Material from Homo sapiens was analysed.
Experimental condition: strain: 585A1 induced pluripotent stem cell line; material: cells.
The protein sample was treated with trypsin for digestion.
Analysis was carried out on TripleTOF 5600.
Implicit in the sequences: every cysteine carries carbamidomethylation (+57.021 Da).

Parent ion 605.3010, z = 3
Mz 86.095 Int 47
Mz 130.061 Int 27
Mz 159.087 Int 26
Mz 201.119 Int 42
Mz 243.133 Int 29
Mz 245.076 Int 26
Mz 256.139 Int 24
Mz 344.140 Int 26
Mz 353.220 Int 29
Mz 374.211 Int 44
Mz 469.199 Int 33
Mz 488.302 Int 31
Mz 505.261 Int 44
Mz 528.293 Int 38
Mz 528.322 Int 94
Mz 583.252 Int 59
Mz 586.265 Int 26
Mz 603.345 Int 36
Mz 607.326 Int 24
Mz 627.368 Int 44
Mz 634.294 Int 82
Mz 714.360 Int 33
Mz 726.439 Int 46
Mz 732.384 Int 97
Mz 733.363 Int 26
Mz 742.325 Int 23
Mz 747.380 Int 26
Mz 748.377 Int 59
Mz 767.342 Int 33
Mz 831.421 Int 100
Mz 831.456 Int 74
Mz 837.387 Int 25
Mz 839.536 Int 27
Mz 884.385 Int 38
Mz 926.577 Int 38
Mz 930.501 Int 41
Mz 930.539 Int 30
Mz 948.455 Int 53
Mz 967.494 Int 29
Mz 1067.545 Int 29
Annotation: 488.302 y4+; 603.345 y5+; 732.384 y6+; 831.456 y7+; 930.501 y8+; 607.326 y10++; 884.385 b9+; 714.360 y6-H2O+; 583.252 b7-H2O+; 86.095 L/I immonium
Candidate: AGTGENAPWVVEDELVK
Reliability: 0.90
Alternatives: -
Molecular formula: C80H124N20O28 | Calculated mass: 1812.8894 Da | Error: -4.5 ppm | Bond coverage: 6 of 16 | Species: Homo sapiens